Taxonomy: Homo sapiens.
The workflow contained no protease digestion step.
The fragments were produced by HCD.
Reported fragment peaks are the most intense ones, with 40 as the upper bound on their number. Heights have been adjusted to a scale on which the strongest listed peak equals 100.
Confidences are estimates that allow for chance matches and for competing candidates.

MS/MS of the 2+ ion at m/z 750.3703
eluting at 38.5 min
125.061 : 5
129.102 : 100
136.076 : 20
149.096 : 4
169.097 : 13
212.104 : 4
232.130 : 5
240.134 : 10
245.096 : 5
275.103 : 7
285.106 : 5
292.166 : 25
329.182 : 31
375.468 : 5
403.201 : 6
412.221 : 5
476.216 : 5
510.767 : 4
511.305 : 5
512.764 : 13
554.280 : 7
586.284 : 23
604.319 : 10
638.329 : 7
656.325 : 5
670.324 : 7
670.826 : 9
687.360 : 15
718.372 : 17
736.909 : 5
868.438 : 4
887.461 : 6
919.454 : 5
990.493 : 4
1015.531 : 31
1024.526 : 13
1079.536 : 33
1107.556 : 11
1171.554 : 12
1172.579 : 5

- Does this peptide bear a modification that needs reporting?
  Yes, the peptide has acetylation on the N-terminus and oxidation on M10.

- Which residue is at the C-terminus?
  Alanine (A)

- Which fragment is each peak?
  232.130 y3, 329.182 y4, 476.216 y5, 868.438 y9, 1079.536 y11, 604.319 y12++, 887.461 b8, 1024.526 b9, 512.764 b9++, 1171.554 b10, 586.284 b10++, 670.324 b12++, 412.221 y5-CH4SO, 1015.531 y11-CH4SO, 275.103 b2-H2O, 403.201 b3-H2O, 1107.556 b10-CH4SO, 718.372 precursor-CH4SO++, 240.134 int(PAA), 136.076 imm. Y, 670.826 b12++ iso1

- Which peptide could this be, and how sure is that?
  (ac)-SYKPNLAAHM(ox)PAAA
P(correct): 99%
Other candidates: -

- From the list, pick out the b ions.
  b8, b9, b10 and b12.

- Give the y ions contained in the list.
  y3, y4, y5, y9, y11 and y12.

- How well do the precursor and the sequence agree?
  Against the calculated m/z of 750.3692, the error is +1.5 ppm.

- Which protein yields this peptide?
  Cyclin-dependent kinase 2-associated protein 1 (CDK2AP1, O14519), residues 2 to 15.